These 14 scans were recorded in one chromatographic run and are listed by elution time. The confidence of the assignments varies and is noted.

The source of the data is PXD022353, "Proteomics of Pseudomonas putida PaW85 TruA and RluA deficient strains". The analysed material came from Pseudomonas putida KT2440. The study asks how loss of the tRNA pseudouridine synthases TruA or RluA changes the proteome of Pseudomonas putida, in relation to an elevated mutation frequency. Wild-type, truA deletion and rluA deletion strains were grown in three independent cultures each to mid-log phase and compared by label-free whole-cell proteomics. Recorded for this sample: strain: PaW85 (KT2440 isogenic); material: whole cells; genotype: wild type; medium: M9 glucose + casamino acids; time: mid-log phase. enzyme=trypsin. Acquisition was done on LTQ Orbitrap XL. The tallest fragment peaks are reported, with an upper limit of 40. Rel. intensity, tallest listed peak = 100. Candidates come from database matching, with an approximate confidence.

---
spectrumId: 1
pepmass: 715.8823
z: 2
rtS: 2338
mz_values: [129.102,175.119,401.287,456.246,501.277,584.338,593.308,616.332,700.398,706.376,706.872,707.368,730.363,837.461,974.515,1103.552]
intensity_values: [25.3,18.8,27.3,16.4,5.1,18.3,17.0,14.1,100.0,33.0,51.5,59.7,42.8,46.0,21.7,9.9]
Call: PTKEHHPSDLIR isolated at M+1 (almost certain, 99%)
Modifications: none | Theoretical neutral mass: 1428.7474 Da | Cleavages seen: 7 of 11 | From protein: Flagellar assembly protein FliH (fliH, Q88ET6) | Protein positions: 2-13 | Species: Pseudomonas putida
Explained peaks: 175.119: y1, 401.287: y3, 456.246: b4, 593.308: b5, 616.332: y10²⁺, 700.398: y6, 706.376: prec-H2O²⁺, 706.872: prec-NH3²⁺, 707.368: prec-NH3²⁺+i, 730.363: b6, 837.461: y7, 974.515: y8, 1103.552: y9

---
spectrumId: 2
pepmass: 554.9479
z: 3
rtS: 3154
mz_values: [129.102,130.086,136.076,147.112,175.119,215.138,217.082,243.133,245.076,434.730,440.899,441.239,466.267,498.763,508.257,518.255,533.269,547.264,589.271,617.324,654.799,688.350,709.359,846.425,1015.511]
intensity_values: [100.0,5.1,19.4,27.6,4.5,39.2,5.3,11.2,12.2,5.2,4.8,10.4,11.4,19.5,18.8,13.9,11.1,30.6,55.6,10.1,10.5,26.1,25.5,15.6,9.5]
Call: RMTAEVQGTAVANGEK isolated at M+1 (highly likely, 90%)
Modifications: none | Theoretical neutral mass: 1660.8203 Da | Cleavages seen: 6 of 15 | From protein: Phosphate-specific transport system accessory protein PhoU (phoU, Q88C58) | Protein positions: 231-246 | Species: Pseudomonas putida
Explained peaks: 129.102: y1-H2O, 130.086: y1-NH3, 147.112: y1, 518.255: y5, 589.271: b5, 617.324: y6, 688.350: b6, 846.425: y9

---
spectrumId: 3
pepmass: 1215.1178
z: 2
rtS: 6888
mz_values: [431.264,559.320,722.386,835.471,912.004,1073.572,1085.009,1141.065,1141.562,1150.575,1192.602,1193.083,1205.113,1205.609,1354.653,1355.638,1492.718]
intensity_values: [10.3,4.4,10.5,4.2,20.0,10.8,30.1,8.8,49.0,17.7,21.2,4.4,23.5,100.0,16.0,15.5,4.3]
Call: TC[+57.0215]AASDRTGHALLHTLYQGNLK isolated at M+2 (highly likely, 90%)
Modifications: carbamidomethylation on C2 | Theoretical neutral mass: 2426.2125 Da | Cleavages seen: 6 of 21 | From protein: Succinate dehydrogenase flavoprotein subunit (sdhA, Q88FA7) | Protein positions: 137-158 | Species: Pseudomonas putida
Explained peaks: 431.264: y4, 559.320: y5, 722.386: y6, 835.471: y7, 1073.572: y9, 1141.065: b21²⁺, 1141.562: b21²⁺+i, 1205.113: prec-H2O²⁺, 1205.609: prec-NH3²⁺, 1354.653: b13

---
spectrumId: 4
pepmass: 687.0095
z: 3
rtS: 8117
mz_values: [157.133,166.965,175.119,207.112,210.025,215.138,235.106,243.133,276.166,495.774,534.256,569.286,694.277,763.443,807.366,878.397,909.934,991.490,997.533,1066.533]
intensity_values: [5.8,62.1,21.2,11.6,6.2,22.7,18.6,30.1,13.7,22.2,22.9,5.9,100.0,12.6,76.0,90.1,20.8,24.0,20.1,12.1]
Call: IEQHKLDAMLALC[+57.0215]EETR isolated at M+2 (almost certain, 99%)
Modifications: carbamidomethylation on C13 | Theoretical neutral mass: 2056.0081 Da | Cleavages seen: 8 of 16 | From protein: DNA helicase RecQ (recQ, Q88EE9) | Protein positions: 356-372 | Species: Pseudomonas putida
Explained peaks: 175.119: y1, 215.138: a2, 243.133: b2, 276.166: y2, 534.256: y4, 694.277: y5, 807.366: y6, 878.397: y7, 991.490: y8, 1066.533: b9

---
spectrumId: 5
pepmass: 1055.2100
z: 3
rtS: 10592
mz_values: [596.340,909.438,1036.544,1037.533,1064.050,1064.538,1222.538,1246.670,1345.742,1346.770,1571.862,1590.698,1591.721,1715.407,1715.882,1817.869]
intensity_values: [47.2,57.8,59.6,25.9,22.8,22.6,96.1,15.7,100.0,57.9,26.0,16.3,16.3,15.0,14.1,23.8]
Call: GSVLVLHGASDPLVPKEQLPAFEDEMNAAK isolated at M+1 (about even, 60%)
Explained peaks: 596.340: int PKEQL, 909.438: y16²⁺, 1036.544: b11, 1064.050: y19²⁺, 1222.538: y11, 1246.670: b13, 1345.742: b14, 1817.869: y16

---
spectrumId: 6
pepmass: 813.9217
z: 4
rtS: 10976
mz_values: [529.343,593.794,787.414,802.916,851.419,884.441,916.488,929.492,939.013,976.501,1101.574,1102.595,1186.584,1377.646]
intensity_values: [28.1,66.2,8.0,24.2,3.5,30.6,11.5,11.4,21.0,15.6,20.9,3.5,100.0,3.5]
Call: RFGNVNVAATAKPYDYLAIPGQNEWNLTK isolated at M+2 (highly likely, 90%)
Modifications: none | Theoretical neutral mass: 3249.6571 Da | Cleavages seen: 7 of 28 | From protein: Phosphoserine aminotransferase (serC, Q88M07) | Protein positions: 113-141 | Species: Pseudomonas putida
Explained peaks: 593.794: y10²⁺, 787.414: b7, 802.916: b15²⁺, 884.441: b16²⁺, 929.492: b9, 976.501: b18²⁺, 1101.574: b11, 1186.584: y10

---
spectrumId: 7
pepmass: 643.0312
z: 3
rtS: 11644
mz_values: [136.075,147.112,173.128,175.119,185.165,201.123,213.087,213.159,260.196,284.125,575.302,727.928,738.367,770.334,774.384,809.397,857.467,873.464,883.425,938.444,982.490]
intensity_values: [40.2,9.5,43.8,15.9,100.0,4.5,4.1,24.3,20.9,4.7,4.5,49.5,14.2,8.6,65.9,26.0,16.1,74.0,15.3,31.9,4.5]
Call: VIGSDPETDLAVLKIDLK isolated at M+1 (about even, 60%)
Explained peaks: 147.112: y1, 185.165: a2, 213.159: b2, 260.196: y2, 727.928: y13²⁺, 857.467: y16²⁺

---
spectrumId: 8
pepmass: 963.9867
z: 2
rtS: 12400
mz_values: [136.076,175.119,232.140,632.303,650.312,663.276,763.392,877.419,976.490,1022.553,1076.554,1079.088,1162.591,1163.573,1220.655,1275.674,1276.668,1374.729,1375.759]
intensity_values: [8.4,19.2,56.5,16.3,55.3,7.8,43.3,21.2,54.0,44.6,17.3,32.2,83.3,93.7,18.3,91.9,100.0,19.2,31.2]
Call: SYGDKVLSVVLTGMGADGR isolated at M+2 (highly likely, 90%)
Modifications: none | Theoretical neutral mass: 1923.9724 Da | Cleavages seen: 8 of 18 | From protein: Protein-glutamate methylesterase/protein-glutamine glutaminase of group 1 operon (cheB1, Q88EW5) | Protein positions: 298-316 | Species: Pseudomonas putida
Explained peaks: 136.076: imm. Y, 175.119: y1, 232.140: y2, 632.303: b6-H2O, 650.312: b6, 663.276: y7, 763.392: b7, 877.419: y9, 976.490: y10, 1162.591: y12, 1275.674: y13, 1276.668: y13+i, 1374.729: y14

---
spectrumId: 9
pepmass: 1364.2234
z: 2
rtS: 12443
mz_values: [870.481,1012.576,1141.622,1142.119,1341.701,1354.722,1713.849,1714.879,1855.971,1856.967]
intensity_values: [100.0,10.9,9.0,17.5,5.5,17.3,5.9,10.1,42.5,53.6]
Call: TNLDKLVIDLETNGTLDPEEAIRR isolated at M+2 (about even, 55%); alternatively TNLDKLVIDLETN[+0.9840]GTLDPEEAIRR isolated at M+1 (less likely, 5%)
The extra dalton could be deamidation or an isotope peak.
Explained peaks under the best match: 870.481: y7, 1012.576: b9, 1141.622: y20²⁺, 1142.119: y20²⁺+i, 1354.722: prec-NH3²⁺, 1855.971: b17, 1856.967: b17+i

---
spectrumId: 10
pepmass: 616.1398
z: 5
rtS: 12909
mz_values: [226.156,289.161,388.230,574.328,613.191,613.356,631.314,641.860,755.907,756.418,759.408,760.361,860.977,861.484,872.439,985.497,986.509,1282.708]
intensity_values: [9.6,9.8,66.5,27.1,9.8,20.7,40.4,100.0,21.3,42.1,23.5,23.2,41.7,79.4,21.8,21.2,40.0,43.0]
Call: VKNQVMDGLLAANPIEVPKALLENEVNR isolated at M+2 (highly likely, 85%)
Modifications: none | Theoretical neutral mass: 3073.6594 Da | Cleavages seen: 10 of 27 | From protein: Trigger factor (tig, Q88KJ1) | Protein positions: 286-313 | Species: Pseudomonas putida
Explained peaks: 226.156: int PK, 289.161: y2, 388.230: y3, 574.328: y15³⁺, 631.314: y5, 641.860: y11²⁺, 755.907: y13²⁺, 760.361: y6, 860.977: y15²⁺, 861.484: y15²⁺+i, 872.439: b8, 985.497: b9, 986.509: y8, 1282.708: y11

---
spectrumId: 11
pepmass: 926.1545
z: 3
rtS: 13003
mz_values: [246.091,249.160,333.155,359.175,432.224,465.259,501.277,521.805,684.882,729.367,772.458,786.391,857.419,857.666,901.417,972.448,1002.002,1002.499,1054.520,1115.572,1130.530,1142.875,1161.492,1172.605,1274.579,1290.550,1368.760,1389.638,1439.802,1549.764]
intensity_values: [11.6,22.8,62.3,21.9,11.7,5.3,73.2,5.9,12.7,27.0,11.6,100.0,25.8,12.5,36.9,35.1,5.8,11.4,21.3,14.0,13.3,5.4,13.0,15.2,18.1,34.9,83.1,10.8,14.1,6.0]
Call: GQFVINLMTEAMAPTNTLSNPAAVKR isolated at M+2 (about even, 60%)
Explained peaks: 333.155: b3, 359.175: int NLM, 432.224: b4, 684.882: y13²⁺, 1002.002: y19²⁺, 1002.499: y19²⁺+i, 1115.572: y21²⁺, 1368.760: y13, 1389.638: b13-NH3, 1439.802: y14

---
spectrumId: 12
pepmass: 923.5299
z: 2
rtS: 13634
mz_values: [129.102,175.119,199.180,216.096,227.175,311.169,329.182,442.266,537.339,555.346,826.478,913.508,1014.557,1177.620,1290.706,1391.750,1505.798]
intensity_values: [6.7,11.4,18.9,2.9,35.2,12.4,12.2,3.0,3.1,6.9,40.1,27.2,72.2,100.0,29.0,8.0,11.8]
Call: LLLNTLYTSPAALLGER isolated at M+1 (almost certain, 99%)
Modifications: none | Theoretical neutral mass: 1844.0407 Da | Cleavages seen: 9 of 16 | From protein: 4-alpha-glucanotransferase (malQ, Q88FN7) | Protein positions: 216-232 | Species: Pseudomonas putida
Explained peaks: 175.119: y1, 199.180: a2, 216.096: int NT, 227.175: b2, 311.169: int LNT-H2O, 329.182: int LNT, 442.266: int LLNT, 537.339: b5-H2O, 555.346: b5, 826.478: y8, 913.508: y9, 1014.557: y10, 1177.620: y11, 1290.706: y12, 1391.750: y13, 1505.798: y14

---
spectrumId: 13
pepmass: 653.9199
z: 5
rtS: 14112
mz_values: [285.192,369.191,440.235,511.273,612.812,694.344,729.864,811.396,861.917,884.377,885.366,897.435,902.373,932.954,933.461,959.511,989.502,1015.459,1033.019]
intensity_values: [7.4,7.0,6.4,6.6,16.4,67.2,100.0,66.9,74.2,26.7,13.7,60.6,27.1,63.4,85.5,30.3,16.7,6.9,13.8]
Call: AAGLN[+0.9840]GDSNTIWSLAATYAYGAHSFTLAHQR (more likely than not, 75%); alternatively AAGLNGDSN[+0.9840]TIWSLAATYAYGAHSFTLAHQR (less likely, 10%)
From protein: Outer-membrane porin D (oprQ, Q88R66) | Protein positions: 265-295 | Species: Pseudomonas putida
Explained peaks under the best match: 440.235: y3, 511.273: y4, 612.812: y11²⁺, 694.344: y12²⁺, 729.864: y13²⁺, 811.396: y14²⁺, 861.917: y15²⁺, 884.377: b10-H2O, 885.366: b10-NH3, 897.435: y16²⁺, 902.373: b10, 932.954: y17²⁺, 933.461: y17²⁺+i, 959.511: y8, 989.502: y18²⁺, 1015.459: b11, 1033.019: y19²⁺

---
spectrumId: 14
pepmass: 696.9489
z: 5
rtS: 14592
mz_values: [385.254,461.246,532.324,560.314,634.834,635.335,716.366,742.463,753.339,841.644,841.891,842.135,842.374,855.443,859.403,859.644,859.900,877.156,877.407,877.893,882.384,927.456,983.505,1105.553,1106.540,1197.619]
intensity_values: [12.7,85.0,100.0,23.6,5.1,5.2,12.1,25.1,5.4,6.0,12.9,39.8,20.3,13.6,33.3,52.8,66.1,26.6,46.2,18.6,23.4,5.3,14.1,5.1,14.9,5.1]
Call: QKMQAGGLPINWGYAETMAYATLQFEGHPIR isolated at M+2 (about even, 55%)
Explained peaks: 385.254: y3, 634.834: y11²⁺, 635.335: y11²⁺+i, 716.366: y12²⁺, 855.443: y7, 859.403: y15-NH3²⁺, 859.900: y15-NH3²⁺+i, 983.505: y8, 1197.619: y10